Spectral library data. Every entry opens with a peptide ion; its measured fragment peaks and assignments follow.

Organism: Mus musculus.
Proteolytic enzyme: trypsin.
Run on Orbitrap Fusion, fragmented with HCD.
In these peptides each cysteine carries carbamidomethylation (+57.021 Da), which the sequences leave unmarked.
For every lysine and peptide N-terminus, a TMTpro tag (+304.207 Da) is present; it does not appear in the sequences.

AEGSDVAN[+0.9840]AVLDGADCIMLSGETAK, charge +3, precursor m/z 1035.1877
119.296, int 32
138.056, int 41
159.077, int 46 "int. EG-CO"
161.320, int 32
167.383, int 36
173.492, int 115
173.501, int 999
175.119, int 68
181.303, int 33
187.071, int 99 "int. EG"
188.744, int 39
217.137, int 47
230.171, int 73
258.109, int 119 "int. AN[+0.9840]A"
270.109, int 41
274.123, int 50 "int. CI"
276.067, int 61 "int. DC"
286.141, int 58 "int. DVA"
305.215, int 80 "tag ion"
359.120, int 53 "int. DGAD"
376.252, int 94 "b1"
382.691, int 43
428.079, int 43
432.227, int 145
451.323, int 541 "y1"
456.174, int 249
459.045, int 43
467.746, int 79
476.894, int 50
476.966, int 64
477.008, int 72
477.049, int 71
477.081, int 48
505.295, int 69 "b2"
522.359, int 178 "y2"
550.392, int 66
560.284, int 82
560.779, int 109
603.242, int 105
610.312, int 89
623.407, int 179 "y3"
666.857, int 55
702.312, int 72
711.389, int 54
752.446, int 80 "y4"
764.378, int 320 "b5"
791.466, int 65 "y5-H2O"
809.472, int 289 "y5"
863.445, int 304 "b6"
878.488, int 70 "y6-H2O"
896.504, int 373 "y6"
934.483, int 372 "b7"
996.523, int 91
1009.591, int 80 "y7"
1027.082, int 69
1049.507, int 161 "b8"
1120.550, int 266 "b9"
1140.632, int 153 "y8"
1144.837, int 50
1219.617, int 334 "b10"
1281.125, int 54
1332.693, int 95 "b11"
1368.690, int 59
1848.741, int 58
Match confidence: near certain

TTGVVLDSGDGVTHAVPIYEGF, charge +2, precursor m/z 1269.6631
103.330, int 41
107.089, int 47
107.463, int 39
110.068, int 35
110.072, int 360 "immonium H"
110.378, int 45
112.933, int 49
114.463, int 47
136.076, int 92 "immonium Y"
138.055, int 132
173.495, int 999
173.505, int 700
179.490, int 74
183.150, int 162
193.482, int 82
211.145, int 212
249.100, int 88
265.120, int 114
293.114, int 134
305.216, int 108 "tag ion"
310.152, int 97 "int. THA"
374.209, int 109 "int. PIY"
406.264, int 197 "b1"
477.147, int 167
477.190, int 165
503.252, int 165 "int. PIYE"
518.259, int 85
552.372, int 87
564.338, int 141 "b3"
663.403, int 397 "b4"
725.351, int 263 "y6"
762.471, int 393 "b5"
808.433, int 135
808.941, int 197
813.430, int 138 "b14-H2O++"
813.931, int 268 "b14-H2O++ iso1"
822.434, int 405 "b14++"
824.399, int 125
857.954, int 360 "b15++"
858.454, int 603 "b15++ iso1"
875.554, int 205 "b6"
893.997, int 94
907.486, int 255 "b16++"
907.990, int 441 "b16++ iso1"
940.442, int 80
990.582, int 284 "b7"
1012.564, int 92 "b18++"
1249.681, int 124
1306.677, int 155 "b11"
1506.793, int 162 "b13"
1507.801, int 187 "b13 iso1"
1950.516, int 92
Match confidence: near certain